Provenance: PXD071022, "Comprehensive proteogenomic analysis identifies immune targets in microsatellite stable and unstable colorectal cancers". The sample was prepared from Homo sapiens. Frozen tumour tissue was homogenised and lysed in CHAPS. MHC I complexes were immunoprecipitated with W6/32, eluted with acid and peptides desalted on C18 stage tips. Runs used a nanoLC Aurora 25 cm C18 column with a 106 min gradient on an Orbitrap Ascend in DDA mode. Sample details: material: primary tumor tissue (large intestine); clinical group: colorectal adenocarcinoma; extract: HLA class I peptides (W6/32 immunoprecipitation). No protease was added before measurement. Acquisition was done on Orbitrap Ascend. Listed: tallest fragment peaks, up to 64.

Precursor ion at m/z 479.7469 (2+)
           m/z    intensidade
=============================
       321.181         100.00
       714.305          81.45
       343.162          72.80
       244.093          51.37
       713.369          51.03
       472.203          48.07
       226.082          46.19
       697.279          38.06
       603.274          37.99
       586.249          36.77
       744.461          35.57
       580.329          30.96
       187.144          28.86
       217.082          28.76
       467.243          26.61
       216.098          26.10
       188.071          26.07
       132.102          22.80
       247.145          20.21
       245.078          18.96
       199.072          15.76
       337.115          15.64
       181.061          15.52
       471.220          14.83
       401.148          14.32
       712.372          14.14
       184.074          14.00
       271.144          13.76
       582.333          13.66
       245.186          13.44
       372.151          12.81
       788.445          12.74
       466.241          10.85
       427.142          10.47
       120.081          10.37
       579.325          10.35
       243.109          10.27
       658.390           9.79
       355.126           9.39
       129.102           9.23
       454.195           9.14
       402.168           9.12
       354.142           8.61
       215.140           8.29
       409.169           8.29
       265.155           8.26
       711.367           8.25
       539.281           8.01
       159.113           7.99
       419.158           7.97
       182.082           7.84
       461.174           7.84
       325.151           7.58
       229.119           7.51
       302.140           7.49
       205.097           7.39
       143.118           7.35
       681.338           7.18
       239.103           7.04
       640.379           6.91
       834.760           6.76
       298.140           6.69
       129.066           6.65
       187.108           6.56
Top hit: NEVENQIL
Probability correct: 95%
Mods: none
Calculated monoisotopic mass: 957.4767 Da
Precursor mass error: +2.6 ppm
Explained intensity: 39%
Backbone bonds with an ion: 6 of 7
Observed mass: 957.479 Da
Order not shown by the fragments: N1-E2
Ion assignments: 132.10 = y(1) | 216.10 = a(2) | 226.08 = b(2)-H2O | 244.09 = b(2) | 245.19 = y(2) | 325.15 = b(3)-H2O | 343.16 = b(3) | 354.14 = ENQ-H2O internal | 372.15 = ENQ internal | 454.20 = b(4)-H2O | 471.22 = VENQ internal | 472.20 = b(4) | 586.25 = b(5) | 697.28 = b(6)-NH3 | 714.31 = b(6)